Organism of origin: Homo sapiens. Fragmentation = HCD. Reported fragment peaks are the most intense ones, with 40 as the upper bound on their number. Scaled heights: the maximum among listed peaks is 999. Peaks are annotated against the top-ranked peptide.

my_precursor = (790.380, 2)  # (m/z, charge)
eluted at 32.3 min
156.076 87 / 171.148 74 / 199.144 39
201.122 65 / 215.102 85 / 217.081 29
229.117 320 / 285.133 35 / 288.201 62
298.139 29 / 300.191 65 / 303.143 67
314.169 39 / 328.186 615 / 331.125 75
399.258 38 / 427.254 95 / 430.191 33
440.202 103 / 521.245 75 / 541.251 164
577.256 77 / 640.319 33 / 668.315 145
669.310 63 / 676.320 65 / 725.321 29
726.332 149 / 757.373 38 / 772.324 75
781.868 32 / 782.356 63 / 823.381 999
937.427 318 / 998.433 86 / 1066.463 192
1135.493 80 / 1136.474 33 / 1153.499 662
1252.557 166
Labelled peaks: 156.076 y1 | 171.148 int VV-CO | 199.144 int VV | 201.122 a2 | 215.102 int DV | 217.081 int SE | 229.117 b2 | 285.133 y2-H2O | 300.191 a3 | 303.143 y2 | 314.169 int DVV | 328.186 b3 | 331.125 int SEN | 399.258 a4 | 427.254 b4 | 430.191 int VSEN | 440.202 y3 | 521.245 int PGQTH | 541.251 y4 | 577.256 y10²⁺ | 668.315 int PGQTHF | 669.310 y5 | 676.320 y12²⁺ | 725.321 y13-NH3²⁺ | 726.332 y6 | 757.373 b7 | 781.868 precursor-NH3²⁺ | 823.381 y7 | 937.427 y8 | 1066.463 y9 | 1135.493 y10-H2O | 1136.474 y10-NH3 | 1153.499 y10 | 1252.557 y11
Leading candidate: IDVVSENPGQTHFH, almost certain
Modified residues: none
Intensity explained: 94%
Backbone bonds with an ion: 12 of 13
Protein match: F-box/LRR-repeat protein 3 (FBXL3, Q9UKT7)
Precursor neutral mass: 1578.745 Da
Residues whose order the peaks leave open: I1-D2